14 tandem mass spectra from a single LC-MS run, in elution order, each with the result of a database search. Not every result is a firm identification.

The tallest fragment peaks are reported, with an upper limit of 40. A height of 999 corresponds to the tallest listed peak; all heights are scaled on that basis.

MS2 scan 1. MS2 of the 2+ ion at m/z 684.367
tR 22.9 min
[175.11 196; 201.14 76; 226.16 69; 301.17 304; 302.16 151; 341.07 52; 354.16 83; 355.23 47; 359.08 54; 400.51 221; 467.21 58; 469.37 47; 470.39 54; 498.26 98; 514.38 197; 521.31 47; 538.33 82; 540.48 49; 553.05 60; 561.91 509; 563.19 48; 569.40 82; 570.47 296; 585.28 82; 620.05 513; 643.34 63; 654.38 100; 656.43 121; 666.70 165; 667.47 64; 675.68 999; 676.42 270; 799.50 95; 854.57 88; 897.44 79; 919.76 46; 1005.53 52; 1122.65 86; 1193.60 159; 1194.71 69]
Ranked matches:
1. EVPKDREPLER (prob. 90%)
Matched peaks:
675.68: precursor-H2O²⁺
620.05: y10²⁺
570.47: y9²⁺
400.51: y6²⁺
514.38: y4
175.11: y1
1193.60: b10
799.50: y6
854.57: b7
1122.65: y9-NH3
569.40: b5
897.44: y7-NH3
201.14: a2
1194.71: b10+i
643.34: y5

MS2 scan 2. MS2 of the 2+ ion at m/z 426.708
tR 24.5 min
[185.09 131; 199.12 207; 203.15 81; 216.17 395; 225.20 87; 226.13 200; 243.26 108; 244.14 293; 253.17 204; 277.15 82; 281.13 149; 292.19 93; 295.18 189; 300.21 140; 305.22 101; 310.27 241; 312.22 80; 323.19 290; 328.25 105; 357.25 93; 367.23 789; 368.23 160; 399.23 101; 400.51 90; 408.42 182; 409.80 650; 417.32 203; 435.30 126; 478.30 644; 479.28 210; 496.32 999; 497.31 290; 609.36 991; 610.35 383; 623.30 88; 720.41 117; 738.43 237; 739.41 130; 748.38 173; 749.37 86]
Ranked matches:
1. NELEGYK (prob. 85%)
2. another sequence or form (prob. 15%)
Matched peaks:
496.32: y4
609.36: y5
367.23: y3
216.17: a2
610.35: y5+i
244.14: b2
497.31: y4+i
310.27: y2
738.43: y6
226.13: b2-H2O
368.23: y3+i
739.41: y6+i
720.41: y6-H2O
305.22: y5²⁺
292.19: y2-H2O
357.25: b3

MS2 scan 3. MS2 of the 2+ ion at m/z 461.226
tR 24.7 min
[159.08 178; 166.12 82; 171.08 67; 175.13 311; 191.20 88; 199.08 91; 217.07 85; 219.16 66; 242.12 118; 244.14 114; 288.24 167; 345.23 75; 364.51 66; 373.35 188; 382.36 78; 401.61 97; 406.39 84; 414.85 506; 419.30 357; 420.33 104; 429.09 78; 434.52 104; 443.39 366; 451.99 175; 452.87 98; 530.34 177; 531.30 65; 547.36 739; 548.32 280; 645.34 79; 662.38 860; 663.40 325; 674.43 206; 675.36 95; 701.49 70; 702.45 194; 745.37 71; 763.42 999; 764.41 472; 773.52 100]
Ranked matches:
1. GTTDQMIR (prob. 95%)
Matched peaks:
763.42: y6
662.38: y5
547.36: y4
764.41: y6+i
419.30: y3
663.40: y5+i
175.13: y1
548.32: y4+i
373.35: y6-H2O²⁺
159.08: b2
530.34: y4-NH3
288.24: y2
242.12: b3-H2O
420.33: y3+i
645.34: y5-NH3
382.36: y6²⁺
745.37: y6-H2O
531.30: y4-NH3+i

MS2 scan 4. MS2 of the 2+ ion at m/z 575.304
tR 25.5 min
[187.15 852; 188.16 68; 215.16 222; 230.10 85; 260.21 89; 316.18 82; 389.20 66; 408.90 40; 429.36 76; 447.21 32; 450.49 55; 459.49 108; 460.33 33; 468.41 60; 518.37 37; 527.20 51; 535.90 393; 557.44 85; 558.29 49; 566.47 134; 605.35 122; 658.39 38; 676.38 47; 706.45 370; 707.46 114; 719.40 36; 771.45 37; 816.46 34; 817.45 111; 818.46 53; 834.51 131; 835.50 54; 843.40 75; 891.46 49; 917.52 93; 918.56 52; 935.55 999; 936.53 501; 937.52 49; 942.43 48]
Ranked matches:
1. TITQTSEELK (prob. 98%)
Matched peaks:
935.55: y8
187.15: a2
936.53: y8+i
706.45: y6
215.16: b2
566.47: precursor-H2O²⁺
834.51: y7
605.35: y5
707.46: y6+i
817.45: y7-NH3
459.49: y8-H2O²⁺
917.52: y8-H2O
260.21: y2
316.18: b3
389.20: y3
468.41: y8²⁺
835.50: y7+i
818.46: y7-NH3+i
518.37: y4
816.46: y7-H2O

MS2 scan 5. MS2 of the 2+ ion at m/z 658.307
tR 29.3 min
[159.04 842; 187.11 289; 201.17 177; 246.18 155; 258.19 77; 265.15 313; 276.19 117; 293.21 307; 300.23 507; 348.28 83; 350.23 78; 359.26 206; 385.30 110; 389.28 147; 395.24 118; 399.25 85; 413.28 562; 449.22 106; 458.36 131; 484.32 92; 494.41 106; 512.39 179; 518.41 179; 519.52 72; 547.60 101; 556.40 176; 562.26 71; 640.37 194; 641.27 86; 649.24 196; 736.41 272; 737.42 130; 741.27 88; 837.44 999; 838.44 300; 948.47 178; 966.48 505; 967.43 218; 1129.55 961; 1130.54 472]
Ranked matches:
1. SVYETSMEIEK (prob. 99%)
Matched peaks:
837.44: y7
1129.55: y9
159.04: a2
966.48: y8
1130.54: y9+i
838.44: y7+i
187.11: b2
736.41: y6
967.43: y8+i
518.41: y4
948.47: y8-H2O
556.40: y9-H2O²⁺
389.28: y3
737.42: y6+i
276.19: y2
350.23: b3
258.19: y2-H2O
519.52: y4+i
562.26: b5-H2O

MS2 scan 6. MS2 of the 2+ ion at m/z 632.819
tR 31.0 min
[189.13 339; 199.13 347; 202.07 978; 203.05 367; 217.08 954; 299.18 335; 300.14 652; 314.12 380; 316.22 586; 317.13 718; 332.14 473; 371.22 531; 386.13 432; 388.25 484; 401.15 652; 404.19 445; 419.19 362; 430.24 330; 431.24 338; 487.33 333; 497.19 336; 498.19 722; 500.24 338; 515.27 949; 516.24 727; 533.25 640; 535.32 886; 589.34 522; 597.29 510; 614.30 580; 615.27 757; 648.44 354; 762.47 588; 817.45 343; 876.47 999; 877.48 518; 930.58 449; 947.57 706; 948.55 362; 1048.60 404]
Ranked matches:
1. DTTANNLFVNR (prob. 99%)
Matched peaks:
876.47: y7
217.08: b2
535.32: y4
947.57: y8
300.14: b3-H2O
762.47: y6
371.22: b4-H2O
388.25: y3
1048.60: y9
948.55: y8+i
648.44: y5
199.13: b2-H2O
189.13: a2

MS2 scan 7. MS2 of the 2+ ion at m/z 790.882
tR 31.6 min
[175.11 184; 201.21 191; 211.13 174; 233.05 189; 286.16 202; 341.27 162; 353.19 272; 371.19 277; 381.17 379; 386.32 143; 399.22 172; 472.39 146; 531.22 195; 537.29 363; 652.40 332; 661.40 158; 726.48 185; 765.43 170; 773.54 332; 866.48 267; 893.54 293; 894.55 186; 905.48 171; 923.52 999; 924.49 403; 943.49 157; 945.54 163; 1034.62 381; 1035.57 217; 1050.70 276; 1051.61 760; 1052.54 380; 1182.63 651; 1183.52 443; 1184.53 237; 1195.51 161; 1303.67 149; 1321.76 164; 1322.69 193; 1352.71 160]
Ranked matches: none found

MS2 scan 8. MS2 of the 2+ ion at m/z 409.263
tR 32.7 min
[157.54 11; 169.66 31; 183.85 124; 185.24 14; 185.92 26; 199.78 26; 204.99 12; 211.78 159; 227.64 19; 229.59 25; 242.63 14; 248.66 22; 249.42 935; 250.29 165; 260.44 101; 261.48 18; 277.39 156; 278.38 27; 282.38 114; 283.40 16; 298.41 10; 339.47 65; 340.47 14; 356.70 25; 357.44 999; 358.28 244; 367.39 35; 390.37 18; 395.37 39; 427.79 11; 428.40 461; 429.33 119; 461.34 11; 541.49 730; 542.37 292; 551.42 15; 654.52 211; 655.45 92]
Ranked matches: unidentified

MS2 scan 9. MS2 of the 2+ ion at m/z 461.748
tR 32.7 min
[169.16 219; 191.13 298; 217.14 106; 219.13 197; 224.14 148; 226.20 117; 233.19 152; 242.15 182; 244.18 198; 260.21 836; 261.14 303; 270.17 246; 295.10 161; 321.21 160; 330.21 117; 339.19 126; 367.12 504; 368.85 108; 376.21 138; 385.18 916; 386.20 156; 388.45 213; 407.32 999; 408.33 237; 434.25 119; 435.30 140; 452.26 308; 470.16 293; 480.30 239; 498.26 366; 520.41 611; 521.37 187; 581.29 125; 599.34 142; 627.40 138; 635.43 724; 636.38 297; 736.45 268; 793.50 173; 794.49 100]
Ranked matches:
1. EGTDLFLK (prob. 98%)
Matched peaks:
407.32: y3
385.18: b4-H2O
260.21: y2 or a3
635.43: y5
520.41: y4
498.26: b5-H2O
452.26: precursor-H2O²⁺
636.38: y5+i
736.45: y6
270.17: b3-H2O
408.33: y3+i
169.16: b2-H2O
521.37: y4+i
242.15: y2-H2O
793.50: y7
386.20: b4-H2O+i
368.85: y6²⁺
794.49: y7+i

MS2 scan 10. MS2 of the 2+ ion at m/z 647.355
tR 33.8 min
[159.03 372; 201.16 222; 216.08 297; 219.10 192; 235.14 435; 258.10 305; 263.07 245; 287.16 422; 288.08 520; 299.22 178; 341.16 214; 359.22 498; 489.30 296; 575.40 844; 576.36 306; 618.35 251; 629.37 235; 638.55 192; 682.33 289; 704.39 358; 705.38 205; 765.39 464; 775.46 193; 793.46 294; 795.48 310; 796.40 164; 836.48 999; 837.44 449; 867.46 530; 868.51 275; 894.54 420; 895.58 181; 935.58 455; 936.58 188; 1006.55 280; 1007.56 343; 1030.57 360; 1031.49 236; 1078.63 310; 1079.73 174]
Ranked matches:
1. SQAIVIGISDYK (prob. 50%)
2. another sequence or form (prob. 50%)
Matched peaks:
287.16: b3
894.54: y8
1007.56: y9
795.48: y7
1078.63: y10
216.08: b2
682.33: y6
638.55: precursor-H2O²⁺
895.58: y8+i
1079.73: y10+i
796.40: y7+i

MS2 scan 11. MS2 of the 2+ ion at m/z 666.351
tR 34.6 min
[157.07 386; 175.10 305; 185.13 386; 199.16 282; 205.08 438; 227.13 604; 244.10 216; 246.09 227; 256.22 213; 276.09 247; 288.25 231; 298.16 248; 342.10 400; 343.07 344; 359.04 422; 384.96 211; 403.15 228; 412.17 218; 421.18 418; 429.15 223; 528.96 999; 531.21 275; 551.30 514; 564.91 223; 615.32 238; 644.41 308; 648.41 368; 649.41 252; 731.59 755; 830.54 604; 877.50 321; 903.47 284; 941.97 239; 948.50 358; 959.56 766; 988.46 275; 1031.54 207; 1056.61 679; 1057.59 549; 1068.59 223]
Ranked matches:
1. FGAPEVSIDQLR (prob. 99%)
Matched peaks:
528.96: y9²⁺
959.56: y8
731.59: y6
1056.61: y9
830.54: y7
1057.59: y9+i
205.08: b2
157.07: y1-H2O
644.41: y5
175.10: y1
531.21: y4
276.09: b3
288.25: y2

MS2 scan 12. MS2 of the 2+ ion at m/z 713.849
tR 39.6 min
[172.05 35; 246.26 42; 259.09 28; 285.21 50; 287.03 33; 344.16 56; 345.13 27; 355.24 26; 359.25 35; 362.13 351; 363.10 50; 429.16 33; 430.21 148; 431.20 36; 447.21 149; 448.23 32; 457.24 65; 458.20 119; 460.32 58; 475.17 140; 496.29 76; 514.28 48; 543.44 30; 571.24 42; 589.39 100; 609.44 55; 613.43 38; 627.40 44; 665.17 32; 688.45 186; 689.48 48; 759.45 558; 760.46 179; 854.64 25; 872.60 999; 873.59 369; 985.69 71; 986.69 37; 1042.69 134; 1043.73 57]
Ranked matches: unknown

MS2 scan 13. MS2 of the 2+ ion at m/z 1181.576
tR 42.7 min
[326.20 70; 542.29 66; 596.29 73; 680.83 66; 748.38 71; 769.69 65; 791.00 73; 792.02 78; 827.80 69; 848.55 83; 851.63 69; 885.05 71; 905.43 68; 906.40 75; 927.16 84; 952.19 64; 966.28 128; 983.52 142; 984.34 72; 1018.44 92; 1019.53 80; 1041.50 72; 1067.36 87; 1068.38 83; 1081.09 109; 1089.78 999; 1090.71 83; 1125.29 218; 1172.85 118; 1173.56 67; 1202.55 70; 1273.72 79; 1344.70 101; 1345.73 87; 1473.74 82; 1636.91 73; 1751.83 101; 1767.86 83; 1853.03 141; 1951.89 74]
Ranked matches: no reliable match

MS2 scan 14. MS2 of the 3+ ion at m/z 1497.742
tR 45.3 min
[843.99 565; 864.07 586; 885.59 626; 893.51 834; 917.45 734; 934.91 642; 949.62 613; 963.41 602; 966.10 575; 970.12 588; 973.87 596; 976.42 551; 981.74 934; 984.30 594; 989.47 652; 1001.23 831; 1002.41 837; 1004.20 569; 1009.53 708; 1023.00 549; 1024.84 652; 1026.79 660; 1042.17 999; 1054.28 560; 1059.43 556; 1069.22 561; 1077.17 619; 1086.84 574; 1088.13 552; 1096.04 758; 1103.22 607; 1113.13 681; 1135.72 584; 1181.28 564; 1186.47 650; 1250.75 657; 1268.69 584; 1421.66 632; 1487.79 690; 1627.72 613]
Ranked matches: none found

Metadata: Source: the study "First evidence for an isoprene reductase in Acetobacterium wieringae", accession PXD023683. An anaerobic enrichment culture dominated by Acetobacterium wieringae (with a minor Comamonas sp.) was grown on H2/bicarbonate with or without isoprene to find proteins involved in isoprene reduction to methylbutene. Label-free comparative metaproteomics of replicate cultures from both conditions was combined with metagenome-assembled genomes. Recorded for this sample: organism: enrichment culture (Acetobacterium wieringae and Comamonas sp.); material: cells; medium: H2/bicarbonate minimal medium; treatment: no isoprene; time: 10 days. Digest: trypsin. Acquired on Orbitrap Fusion Lumos with HCD. Fragment m/z values are accurate only to about 0.5.